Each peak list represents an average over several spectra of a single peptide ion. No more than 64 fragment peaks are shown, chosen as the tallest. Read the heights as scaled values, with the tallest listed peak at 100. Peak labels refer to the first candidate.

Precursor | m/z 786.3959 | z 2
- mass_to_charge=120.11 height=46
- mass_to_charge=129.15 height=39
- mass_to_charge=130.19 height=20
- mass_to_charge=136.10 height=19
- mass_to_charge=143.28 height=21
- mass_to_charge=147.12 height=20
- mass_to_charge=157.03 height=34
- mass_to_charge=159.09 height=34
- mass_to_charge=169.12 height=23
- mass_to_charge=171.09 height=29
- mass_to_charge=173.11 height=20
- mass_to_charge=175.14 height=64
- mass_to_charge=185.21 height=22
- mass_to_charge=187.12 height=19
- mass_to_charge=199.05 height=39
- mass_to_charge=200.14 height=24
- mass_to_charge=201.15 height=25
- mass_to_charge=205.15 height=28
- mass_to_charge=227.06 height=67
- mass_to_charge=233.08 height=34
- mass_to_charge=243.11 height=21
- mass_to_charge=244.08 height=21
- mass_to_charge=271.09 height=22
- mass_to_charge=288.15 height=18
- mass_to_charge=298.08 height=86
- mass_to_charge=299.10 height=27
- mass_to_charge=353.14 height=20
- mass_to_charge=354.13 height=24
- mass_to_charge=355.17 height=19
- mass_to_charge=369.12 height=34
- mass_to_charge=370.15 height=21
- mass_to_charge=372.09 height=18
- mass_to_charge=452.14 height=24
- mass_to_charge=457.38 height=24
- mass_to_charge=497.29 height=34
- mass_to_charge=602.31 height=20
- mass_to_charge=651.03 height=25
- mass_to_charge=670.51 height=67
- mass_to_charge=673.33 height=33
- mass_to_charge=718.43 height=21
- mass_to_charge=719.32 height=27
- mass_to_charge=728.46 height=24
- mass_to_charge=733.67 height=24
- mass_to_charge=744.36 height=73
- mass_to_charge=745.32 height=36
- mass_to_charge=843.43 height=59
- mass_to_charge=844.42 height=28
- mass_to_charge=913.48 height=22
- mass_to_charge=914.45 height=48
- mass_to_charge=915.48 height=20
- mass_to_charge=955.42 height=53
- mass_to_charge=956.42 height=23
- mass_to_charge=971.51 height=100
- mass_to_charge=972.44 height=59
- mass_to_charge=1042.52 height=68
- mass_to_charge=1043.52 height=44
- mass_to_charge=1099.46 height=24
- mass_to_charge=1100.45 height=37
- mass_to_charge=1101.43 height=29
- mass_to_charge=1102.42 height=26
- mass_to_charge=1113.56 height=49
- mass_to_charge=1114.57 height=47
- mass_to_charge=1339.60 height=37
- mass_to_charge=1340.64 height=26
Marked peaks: 175.14 is y1 | 602.31 is y6 | 673.33 is y7 | 744.36 is y8 | 843.43 is y9 | 914.45 is y10 | 971.51 is y11 | 1042.52 is y12 | 1113.56 is y13 | 1339.60 is y15 | 670.51 is y15^2 | 233.08 is b2 | 157.03 is y1-18 | 205.15 is a2 | 745.32 is y8 isotope | 844.42 is y9 isotope | 915.48 is y10 isotope | 972.44 is y11 isotope | 1043.52 is y12 isotope | 1340.64 is y15 isotope
Candidates: {"TMPEAAGAVAAAAVADR": "99%"}
Chemical formula: C65H110N20O23S
Monoisotopic mass: 1570.7773 Da
Explained intensity: 42%
Order not shown by the fragments: T1-M2, P3-E4, A12-D16

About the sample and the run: The sample material stems from Zea mays. The peptide ions were fragmented by HCD. Fragment masses are of low resolution, good to about 0.5 m/z.